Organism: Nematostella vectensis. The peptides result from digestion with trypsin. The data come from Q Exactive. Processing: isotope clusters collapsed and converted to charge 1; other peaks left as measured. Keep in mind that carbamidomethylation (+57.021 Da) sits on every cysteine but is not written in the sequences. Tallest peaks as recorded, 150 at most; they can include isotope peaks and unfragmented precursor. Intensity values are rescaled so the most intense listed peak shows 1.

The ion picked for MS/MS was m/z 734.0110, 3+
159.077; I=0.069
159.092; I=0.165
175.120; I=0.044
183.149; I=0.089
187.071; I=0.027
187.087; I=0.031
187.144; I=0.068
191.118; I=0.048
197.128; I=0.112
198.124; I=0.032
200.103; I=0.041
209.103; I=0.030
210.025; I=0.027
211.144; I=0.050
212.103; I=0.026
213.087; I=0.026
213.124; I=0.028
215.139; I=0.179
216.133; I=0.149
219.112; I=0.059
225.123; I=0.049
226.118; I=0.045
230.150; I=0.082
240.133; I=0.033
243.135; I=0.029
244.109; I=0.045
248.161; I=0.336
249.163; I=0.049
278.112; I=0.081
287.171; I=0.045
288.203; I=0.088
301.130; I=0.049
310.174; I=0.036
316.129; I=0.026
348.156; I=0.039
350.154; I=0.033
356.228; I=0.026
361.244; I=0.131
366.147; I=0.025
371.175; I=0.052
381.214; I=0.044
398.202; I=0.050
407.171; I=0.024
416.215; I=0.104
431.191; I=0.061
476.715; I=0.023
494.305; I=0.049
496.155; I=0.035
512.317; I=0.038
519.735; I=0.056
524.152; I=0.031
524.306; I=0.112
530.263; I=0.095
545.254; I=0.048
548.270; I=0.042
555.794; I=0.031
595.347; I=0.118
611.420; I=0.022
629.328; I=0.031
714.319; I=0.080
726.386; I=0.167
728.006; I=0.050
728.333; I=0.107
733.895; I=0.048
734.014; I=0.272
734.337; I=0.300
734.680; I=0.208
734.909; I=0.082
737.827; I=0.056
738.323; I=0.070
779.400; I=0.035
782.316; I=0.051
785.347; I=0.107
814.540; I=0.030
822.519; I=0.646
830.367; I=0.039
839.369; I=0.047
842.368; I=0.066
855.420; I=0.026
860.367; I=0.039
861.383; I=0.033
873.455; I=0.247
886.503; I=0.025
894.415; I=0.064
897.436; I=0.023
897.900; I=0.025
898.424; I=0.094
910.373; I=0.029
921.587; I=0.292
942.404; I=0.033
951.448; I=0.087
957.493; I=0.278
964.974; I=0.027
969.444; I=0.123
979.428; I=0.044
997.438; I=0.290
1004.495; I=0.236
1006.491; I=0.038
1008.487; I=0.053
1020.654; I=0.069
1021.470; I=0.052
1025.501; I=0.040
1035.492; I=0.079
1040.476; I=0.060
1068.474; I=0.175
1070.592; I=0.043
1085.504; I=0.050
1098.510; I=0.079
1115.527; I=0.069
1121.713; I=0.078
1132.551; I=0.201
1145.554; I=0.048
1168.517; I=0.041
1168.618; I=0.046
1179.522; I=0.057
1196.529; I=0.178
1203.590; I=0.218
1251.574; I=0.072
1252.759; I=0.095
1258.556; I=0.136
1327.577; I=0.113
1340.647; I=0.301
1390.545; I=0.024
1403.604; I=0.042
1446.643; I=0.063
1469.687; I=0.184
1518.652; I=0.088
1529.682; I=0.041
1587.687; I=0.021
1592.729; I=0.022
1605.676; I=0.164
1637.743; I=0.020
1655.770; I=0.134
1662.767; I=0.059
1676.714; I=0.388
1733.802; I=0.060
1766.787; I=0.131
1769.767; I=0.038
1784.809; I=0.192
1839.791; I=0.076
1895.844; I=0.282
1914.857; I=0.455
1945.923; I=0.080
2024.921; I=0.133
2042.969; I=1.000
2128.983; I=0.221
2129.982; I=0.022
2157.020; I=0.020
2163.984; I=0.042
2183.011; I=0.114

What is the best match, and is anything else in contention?
ASKEEWEHAQMFMAYLTK (confidence 0.99)

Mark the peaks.
159.077: b2, 159.092: imm W, 187.144: internal-LT-CO, 197.128: internal-LT-H2O, 198.124: internal-SK-H2O, 200.103: internal-AQ, 209.103: internal-HA, 215.139: internal-LT, 216.133: internal-SK, 230.150: y2-H2O, 248.161: y2, 249.163: y2 13C, 287.171: b3, 316.129: internal-EW, 350.154: internal-FMA, 361.244: y3, 366.147: internal-MAY, 398.202: b4-H2O, 416.215: b4, 524.306: y4, 545.254: b5, 595.347: y5, 726.386: y6, 728.006: prec-H2O^3+, 728.333: prec-NH3^3+, 734.014: prec^3+, 737.827: b12^2+, 738.323: b12^2+ 13C, 842.368: b7-H2O, 860.367: b7, 873.455: y7, 969.444: a8, 979.428: b8-H2O, 997.438: b8, 1004.495: y8, 1021.470: y16^2+, 1040.476: a9, 1068.474: b9, 1115.527: y9-NH3, 1132.551: y9, 1196.529: b10, 1203.590: y10, 1327.577: b11, 1340.647: y11, 1469.687: y12, 1587.687: b13-H2O, 1605.676: b13, 1637.743: y13-H2O, 1655.770: y13, 1676.714: b14, 1766.787: y14-H2O, 1784.809: y14, 1839.791: b15, 1895.844: y15-H2O, 2024.921: y16-NH3, 2128.983: y17, 2129.982: y17 13C

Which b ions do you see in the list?
b2, b3, b4, b5, b7, b8, b9, b10, b11, b12, b13, b14 and b15.

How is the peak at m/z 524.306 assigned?
The identity of the m/z 524.306 peak is y4: the last 4 residues (YLTK), charge 1+.

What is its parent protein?
Ferritin (NEMVEDRAFT_v1g123261, A7SM22), residues 46 to 63.

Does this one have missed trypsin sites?
Yes; the enzyme missed 1, after K3.